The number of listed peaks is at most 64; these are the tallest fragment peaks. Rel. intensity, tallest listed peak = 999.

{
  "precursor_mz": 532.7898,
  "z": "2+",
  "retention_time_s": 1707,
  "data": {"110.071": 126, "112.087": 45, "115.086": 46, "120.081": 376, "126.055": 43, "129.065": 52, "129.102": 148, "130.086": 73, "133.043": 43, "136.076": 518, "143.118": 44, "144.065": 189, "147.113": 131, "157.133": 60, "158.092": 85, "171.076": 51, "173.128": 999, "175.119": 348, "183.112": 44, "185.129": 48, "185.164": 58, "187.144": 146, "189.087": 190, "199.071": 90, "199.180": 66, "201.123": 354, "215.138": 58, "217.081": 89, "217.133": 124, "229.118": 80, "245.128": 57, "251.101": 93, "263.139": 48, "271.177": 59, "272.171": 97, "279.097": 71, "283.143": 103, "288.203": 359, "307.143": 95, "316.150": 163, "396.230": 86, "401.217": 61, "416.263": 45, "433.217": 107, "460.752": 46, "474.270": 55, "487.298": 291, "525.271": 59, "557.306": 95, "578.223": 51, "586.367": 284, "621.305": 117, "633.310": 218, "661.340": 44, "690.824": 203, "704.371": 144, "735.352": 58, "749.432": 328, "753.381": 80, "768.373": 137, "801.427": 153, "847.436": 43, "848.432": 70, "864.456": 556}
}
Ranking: {"SLDYVAQLR": "99%"}
Chemical formula: C47H77N13O15
Monoisotopic mass: 1063.5662 Da
Error: -1.1 ppm
Share of listed intensity explained: 52%
Protein match: Probable helicase senataxin (SETX, Q7Z333)
Location: 1303-1311
Assignments: R-17 immonium at 112.087 | Y immonium at 136.076 | y1-17 at 158.092 | a2 at 173.128 | y1 at 175.119 | b2-18 at 183.112 | b2 at 201.123 | int(LD) at 229.118 | int(DY-28) at 251.101 | int(YV) at 263.139 | y2-17 at 271.177 | int(DY) at 279.097 | y2 at 288.203 | b3 at 316.150 | y3 at 416.263 | y4 at 487.298 | y5 at 586.367 | y6 at 749.432 | y7-17 at 847.436 | y7 at 864.456

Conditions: Biological source: Homo sapiens. The study asks how the lysosomal protein TMEM55B responds to oxidative stress, including its interactors, phosphorylation and ubiquitination. GFP-tagged wild-type TMEM55B was pulled down from U2OS cells treated with or without sodium arsenite, and the bound proteins were identified by mass spectrometry. Conditions of this sample: strain: U2OS; material: cells; genotype: TMEM55B wild type-GFP expression (adenovirus); extract: GFP pull-down, gel band, chymotrypsin digest. MS2 spectra: HCD, acquired on Orbitrap Fusion Lumos.